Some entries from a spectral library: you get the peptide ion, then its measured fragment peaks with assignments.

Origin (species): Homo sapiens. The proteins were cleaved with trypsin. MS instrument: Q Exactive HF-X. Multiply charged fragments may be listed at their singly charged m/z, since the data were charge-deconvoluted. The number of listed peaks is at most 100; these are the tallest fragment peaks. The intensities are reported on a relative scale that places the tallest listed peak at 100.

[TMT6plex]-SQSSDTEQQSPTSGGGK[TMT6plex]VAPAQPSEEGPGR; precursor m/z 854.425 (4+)
101.071 18 Imm-Q
102.055 13 Imm-E
146.093 4
157.098 3 int(SP-CO)
169.098 4 int(AP)
171.077 5
171.113 8 int(VA)
175.120 5 y(1)
181.098 3 int(PT-H2O)
185.093 4 int(SP)
198.088 4 int(QS-H2O)
199.072 9 int(DT-H2O)
199.108 5 int(PT)
213.088 3 int(TE-H2O)
216.099 6 int(QS)
217.083 3 int(DT)
230.171 18 tag ion
231.098 6 int(TE)
239.115 6
240.099 21 int(EQ-H2O)
257.125 9 int(QQ)
258.109 6 int(EQ)
268.130 6
297.156 8 int(PAQ)
310.104 3
312.167 4 y(3)-NH3
317.203 5 b(1)
326.147 3 int(QQS-H2O)
327.131 5
329.194 4 y(3)
344.157 3 int(QQS)
351.131 3
369.189 4 y(4)-NH3
386.216 29 y(4)
400.194 3
445.262 13 b(2)
515.259 10 y(5)
532.294 13 b(3)
601.316 5 b(4)-H2O
616.364 3
619.327 12 b(4)
628.400 3
644.299 4 y(6)
699.438 4
715.433 3
716.343 4 b(5)-H2O
731.336 6 y(7)
734.354 52 b(5)
786.470 8
791.372 3
807.407 3 a(6)
811.362 3 y(8)-NH3
814.466 12
817.392 25 b(6)-H2O
828.388 50 y(8)
835.402 41 b(6)
885.539 4
901.496 3
913.534 11
918.438 5
936.451 10 a(7)
938.435 5 y(9)-H2O
939.421 4 y(9)-NH3
946.434 23 b(7)-H2O
956.446 3 y(9)
956.576 5
964.446 53 b(7)
981.472 4
984.571 17
1000.566 3
1027.484 4 y(10)
1056.483 4
1064.510 5 a(8)
1071.603 5
1074.493 7 b(8)-H2O
1092.505 26 b(8)
1107.511 3 y(11)-NH3
1124.537 51 y(11)
1195.574 16 y(12)
1220.563 17 b(9)
1279.601 3 a(10)
1280.717 6
1289.581 5 b(10)-H2O
1294.644 6 y(13)
1307.597 14 b(10)
1651.903 3 y(14)
1707.926 6
1765.947 8 y(16)
1822.967 23 y(17)
1910.000 25 y(18)
1950.978 4
1993.035 4 y(19)-H2O
2011.049 16 y(19)
2021.033 5
2090.089 10 y(20)-H2O
2108.101 100 y(20)
2177.121 5 y(21)-H2O
2195.134 33 y(21)
2306.168 7 y(22)-NH3
2323.193 6 y(22)
Assignment confidence: 99%

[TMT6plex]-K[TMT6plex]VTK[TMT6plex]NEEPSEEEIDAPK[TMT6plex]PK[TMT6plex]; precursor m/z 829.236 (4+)
155.126 2
156.123 2
158.130 1
158.136 2
173.150 2
176.160 1
230.171 17 tag ion
376.276 2 y(1)
455.319 2 y(2)-H2O
473.329 20 y(2)
526.356 2 int(APK[TMT6plex])
572.220 1 int(PSEEE)
587.429 3 b(1)
770.517 3 b(3)-NH3
773.522 1
796.425 1
841.553 3
843.559 3
927.641 25 y(4)
998.678 60 y(5)
1113.706 5 y(6)
1144.804 2 b(4)
1226.789 4 y(7)
1258.846 3 b(5)
1355.832 2 y(8)
1359.806 1
1359.895 3 a(6)
1361.820 2
1387.891 8 b(6)
1488.939 6 a(7)
1502.849 1
1516.934 18 b(7)
1592.838 2
1701.030 1 b(9)
1798.004 7 y(12)
1802.070 1 a(10)
1830.063 5 b(10)
1959.106 9 b(11)
2060.152 3 a(12)
2088.148 13 b(12)
2159.132 2
2201.236 2 b(13)
2298.244 3 b(14)-H2O
2316.260 32 b(14)
2387.296 4 b(15)
2422.223 2
2686.489 2
2813.611 2 a(17)
2841.609 6 b(17)
2981.645 1
2999.671 5
3005.686 3
3084.768 3
3139.791 8
3156.804 2
3157.808 50
3269.903 1
3295.914 9
3313.930 100 prec
Assignment confidence: 99%

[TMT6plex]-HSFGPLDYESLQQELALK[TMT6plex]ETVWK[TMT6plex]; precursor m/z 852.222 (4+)
101.071 11 Imm-Q
102.055 9 Imm-E
104.053 4
110.072 28 Imm-H
120.081 47 Imm-F
133.043 4
136.076 41 Imm-Y
155.082 5 int(GP)
155.126 5
156.124 5
158.137 5
159.092 9 Imm-W
169.098 5
169.134 5
173.129 6 int(SL-CO)
173.150 9
175.120 14
176.160 6
183.150 13 int(PL-CO)
186.154 5
188.160 4
197.129 4
199.108 4
201.124 8 int(SL)
211.145 10 int(PL)
212.104 4
215.140 4
226.119 4
227.103 6
229.119 5 int(LD)
229.168 3
230.171 100 tag ion
240.099 7 int(QE-H2O)
242.151 3 int(LQ)
247.198 9
248.182 21
251.103 7
258.109 5 int(QE)
293.114 4 int(YE)
304.163 4
313.245 5
326.172 10 int(PLD)
330.271 3
343.255 6
362.135 4
367.230 13 b(1)
369.141 4
376.277 35 y(1)
383.194 7 int(GPLD)
386.261 4
393.235 4
454.262 10 b(2)
467.096 6
562.358 24 y(2)
573.336 5 a(3)
601.332 13 b(3)
658.354 34 b(4)
661.426 6 y(3)
755.406 6 b(5)
762.476 7 y(4)
840.495 14 a(6)
868.491 16 b(6)
891.520 7 y(5)
983.518 88 b(7)
1118.586 6 a(8)
1146.582 13 b(8)
1205.676 8
1218.659 4
1248.778 11 y(6)
1275.626 9 b(9)
1344.647 17 b(10)-H2O
1361.861 13 y(7)
1362.658 6 b(10)
1432.897 17 y(8)
1444.752 21
1513.947 6
1545.984 16 y(9)
1546.764 4
1549.782 3
1557.834 4
1572.853 4
1573.862 7
1634.877 5
1675.027 14 y(10)
1701.024 10
1703.895 49
1704.085 13
1767.972 5
1786.057 10 y(11)-NH3
1786.109 4
1803.089 18 y(11)
1814.107 7
1914.117 9 y(12)-NH3
1932.149 7
1942.168 10
2013.198 5
2131.263 5 y(14)
2555.473 30
3813.193 4
3900.237 4
Assignment confidence: 99%

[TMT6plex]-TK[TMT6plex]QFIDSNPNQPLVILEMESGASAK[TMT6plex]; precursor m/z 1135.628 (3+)
101.071 2 Imm-Q
138.055 3
167.082 2
173.150 3
176.160 2
183.150 9 int(PL-CO)
184.109 2 int(NP-CO)
185.165 3 int(LV-CO)
195.077 2
204.087 2
211.145 21 int(PL)
212.103 16 int(NP)
213.160 3 int(LV)
227.176 2 int(IL)
229.130 9
230.171 29 tag ion
243.110 2 int(NQ)
243.135 3 int(LE)
261.091 2 int(EM)
294.182 2
310.213 22 int(PLV)
312.167 3
323.136 4
331.219 3 b(1)
339.203 3 int(QPL)
340.162 23 int(PNQ)
356.219 2 int(ILE)
376.277 28 y(1)
393.251 3
395.303 4
421.245 3
423.298 9 int(PLVI)
447.314 16 y(2)
533.273 3
534.347 26 y(3)
536.382 2 int(PLVIL)
550.300 4 int(PNQPL)
605.383 11 y(4)
649.368 3 int(PNQPLV)
662.405 22 y(5)
665.425 3 int(PLVILE)
688.477 5 b(2)
749.438 30 y(6)
788.539 2 a(3)
801.955 2
816.536 10 b(3)
843.967 2
857.473 2 b(11)-H2O++
860.470 3 y(7)-H2O
878.480 18 y(7)
935.610 8 a(4)
963.605 15 b(4)
1009.521 21 y(8)
1034.591 2
1048.694 6 a(5)
1076.690 15 b(5)
1093.716 2
1120.552 5 y(9)-H2O
1138.564 19 y(9)
1191.717 68 b(6)
1235.664 3
1250.753 2 a(7)
1251.647 22 y(10)
1260.740 2 b(7)-H2O
1278.749 17 b(7)
1295.777 3
1347.772 5
1364.724 16 y(11)
1364.798 12 a(8)
1374.777 16 b(8)-H2O
1392.792 100 b(8)
1461.850 3 a(9)
1463.799 6 y(12)
1471.831 2 b(9)-H2O
1489.847 15 b(9)
1558.870 5 y(13)-H2O
1575.896 6 a(10)
1586.866 9 b(10)-NH3
1603.889 43 b(10)
1620.916 32
1670.928 2
1673.937 9 y(14)
1687.948 8
1696.904 4
1703.953 14 a(11)
1714.923 26 b(11)-NH3
1731.948 67 b(11)
1783.988 6 y(15)-H2O
1811.978 3 b(12)-NH3
1829.003 5 b(12)
1880.041 2
1897.063 4
1908.040 2
1914.088 3 a(13)
1925.060 10 b(13)-NH3
1942.086 13 b(13)
1996.136 2
2013.157 2 a(14)
2024.128 5 b(14)-NH3
2041.154 7 b(14)
Assignment confidence: 99%

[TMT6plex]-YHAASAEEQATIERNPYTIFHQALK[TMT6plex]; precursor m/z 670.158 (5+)
101.071 4 Imm-Q
102.055 5 Imm-E
110.072 54 Imm-H
120.081 16 Imm-F
136.076 4 Imm-Y
143.082 1 int(AA)
155.082 2 int(AT-H2O)
155.093 4
159.077 5 int(AS)
173.093 3 int(AT)
173.150 2
175.119 4
187.144 2 int(TI-CO)
200.104 2 int(QA)
201.088 3 int(AE)
212.104 4 int(NP)
215.140 1 int(TI)
230.114 2 int(AAS)
230.171 23 tag ion
233.129 1
240.099 3 int(EQ-H2O)
241.082 3 int(EE-H2O)
248.181 4
249.099 1
257.140 3 int(FH-CO)
258.109 3 int(EQ)
259.093 3 int(EE)
266.125 5 int(HQ)
285.136 8 int(FH)
288.120 3 int(SAE)
329.242 2
344.161 3
365.240 3 a(1)
369.142 3 int(EEQ-H2O)
376.277 28 y(1)
387.152 2 int(EEQ)
393.235 18 b(1)
413.194 2 int(FHQ)
487.304 1
489.361 21 y(2)
502.299 42 a(2)
530.294 100 b(2)
560.399 38 y(3)
573.336 9 a(3)
585.356 2
601.331 50 b(3)
644.374 5 a(4)
672.368 31 b(4)
688.458 25 y(4)
731.405 5 a(5)
741.390 36 b(5)-H2O
743.350 2
759.401 25 b(5)
790.479 7
802.441 1 a(6)
812.427 14 b(6)-H2O
825.517 22 y(5)
830.438 8 b(6)
931.485 2 a(7)
955.557 1 y(6)-NH3
957.479 3
959.481 12 b(7)
972.586 5 y(6)
1028.516 2
1088.524 7 b(8)
1105.549 2
1140.706 1
1156.576 2
1174.589 3
1182.650 2
1184.666 2
1186.715 2 y(8)
1206.692 3
1216.581 4 b(9)
1286.616 3
1306.680 2
1319.775 2
1321.742 3
1321.865 3
1381.760 2
1391.818 3
1462.855 2
1571.798 2
1727.918 2
1795.922 2
1853.043 3
1882.923 3 b(15)-H2O
1900.940 5 b(15)
1911.047 2
2009.171 40
2060.156 3 y(15)
2131.193 6 y(16)
2242.224 2 y(17)-NH3
2244.091 3 b(18)-H2O
2259.247 3 y(17)
2262.099 2 b(18)
2388.296 2 y(18)
2459.230 2
2500.319 2 y(19)-NH3
2614.344 3
Assignment confidence: 99%